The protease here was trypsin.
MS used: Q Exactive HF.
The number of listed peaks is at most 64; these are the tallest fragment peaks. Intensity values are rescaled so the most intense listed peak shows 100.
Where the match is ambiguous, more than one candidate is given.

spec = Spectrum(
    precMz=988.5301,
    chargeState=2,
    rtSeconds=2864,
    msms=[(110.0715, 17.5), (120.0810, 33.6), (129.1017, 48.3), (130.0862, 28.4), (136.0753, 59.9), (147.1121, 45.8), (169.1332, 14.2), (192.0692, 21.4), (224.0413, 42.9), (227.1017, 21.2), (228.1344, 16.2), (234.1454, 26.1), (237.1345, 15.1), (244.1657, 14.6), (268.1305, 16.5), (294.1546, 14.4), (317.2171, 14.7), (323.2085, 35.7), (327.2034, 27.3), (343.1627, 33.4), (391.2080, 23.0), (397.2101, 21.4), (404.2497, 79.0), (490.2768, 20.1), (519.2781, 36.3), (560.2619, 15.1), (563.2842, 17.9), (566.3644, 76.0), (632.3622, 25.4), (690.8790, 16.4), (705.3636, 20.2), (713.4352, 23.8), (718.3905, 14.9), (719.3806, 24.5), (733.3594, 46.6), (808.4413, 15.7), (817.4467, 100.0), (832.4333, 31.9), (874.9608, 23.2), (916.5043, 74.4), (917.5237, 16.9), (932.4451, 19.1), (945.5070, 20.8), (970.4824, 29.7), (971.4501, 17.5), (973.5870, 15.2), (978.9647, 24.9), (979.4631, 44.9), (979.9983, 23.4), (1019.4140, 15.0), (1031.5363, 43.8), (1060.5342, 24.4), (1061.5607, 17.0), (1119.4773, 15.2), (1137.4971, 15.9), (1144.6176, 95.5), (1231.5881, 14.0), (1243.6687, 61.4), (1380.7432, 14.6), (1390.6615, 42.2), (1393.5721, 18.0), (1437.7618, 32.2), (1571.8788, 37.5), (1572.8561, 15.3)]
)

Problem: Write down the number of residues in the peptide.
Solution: Number of residues: 19.

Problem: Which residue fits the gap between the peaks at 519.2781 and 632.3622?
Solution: The residue mass of leucine or isoleucine (L/I) is 113.0841, which matches the gap of 113.0841.

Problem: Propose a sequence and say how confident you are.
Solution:
- LNDPVGHVLDGNLLDSGLK | confident

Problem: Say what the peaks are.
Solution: 110.07 immonium H, 129.10 y1-H2O, 130.09 y1-NH3, 147.11 y1, 228.13 b2, 237.13 int. HV, 294.15 int. VGH, 317.22 y3, 343.16 b3, 391.21 int. PVGH, 404.25 y4, 490.28 int. PVGHV, 519.28 y5, 632.36 y6, 690.88 y13 2+, 705.36 a7, 719.38 y14 2+, 733.36 b7, 808.44 y16-H2O 2+, 817.45 y16 2+, 832.43 b8, 874.96 y17 2+, 916.50 y9, 917.52 a9, 945.51 b9, 980.00 precursor-NH3 2+, 1031.54 y10, 1060.53 b10, 1144.62 y11, 1231.59 b12, 1243.67 y12, 1380.74 y13, 1437.76 y14

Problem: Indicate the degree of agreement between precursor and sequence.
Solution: Expected m/z 988.5260; deviation +4.1 ppm.

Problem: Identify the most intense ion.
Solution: m/z 817.4467 is assigned as y16 2+, that is, the last 16 residues (PVGHVLDGNLLDSGLK), charge 2+.

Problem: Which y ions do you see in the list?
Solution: y1, y3, y4, y5, y6, y9, y10, y11, y12, y13, y14, y16 and y17.

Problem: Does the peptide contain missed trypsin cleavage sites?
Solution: Missed cleavages: none.